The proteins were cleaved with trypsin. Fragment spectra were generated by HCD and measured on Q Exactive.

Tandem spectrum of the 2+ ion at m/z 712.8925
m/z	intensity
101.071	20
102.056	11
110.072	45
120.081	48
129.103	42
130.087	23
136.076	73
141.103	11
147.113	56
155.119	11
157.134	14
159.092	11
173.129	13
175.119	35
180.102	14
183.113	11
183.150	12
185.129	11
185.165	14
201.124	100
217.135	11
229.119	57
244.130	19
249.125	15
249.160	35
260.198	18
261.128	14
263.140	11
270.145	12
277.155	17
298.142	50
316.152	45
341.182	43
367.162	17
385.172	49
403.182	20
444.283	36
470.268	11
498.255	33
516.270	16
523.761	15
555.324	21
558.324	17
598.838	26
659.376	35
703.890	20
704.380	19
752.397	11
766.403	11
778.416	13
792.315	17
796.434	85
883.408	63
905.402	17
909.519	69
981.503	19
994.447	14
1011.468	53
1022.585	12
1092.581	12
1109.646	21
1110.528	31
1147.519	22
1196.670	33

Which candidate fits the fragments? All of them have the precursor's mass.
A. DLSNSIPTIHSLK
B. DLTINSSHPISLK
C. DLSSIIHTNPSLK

It's C: DLSSIIHTNPSLK.

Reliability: 99%
Annotated peaks:
m/z 201.124: a2
m/z 796.434: y7
m/z 909.519: y8
m/z 229.119: b2
m/z 147.113: y1
m/z 298.142: b3-18
m/z 385.172: b4-18
m/z 110.072: imm(H)
m/z 316.152: b3
m/z 129.103: y1-18
m/z 444.283: y4
m/z 659.376: y6
m/z 498.255: b5-18
m/z 1196.670: y11
m/z 598.838: y11^2+
m/z 130.087: y1-17
m/z 555.324: y10^2+
m/z 1109.646: y10
m/z 703.890: precursor-18^2+
m/z 403.182: b4
m/z 704.380: precursor-17^2+
m/z 981.503: b9
m/z 260.198: y2
m/z 558.324: y5
m/z 516.270: b5
m/z 778.416: y7-18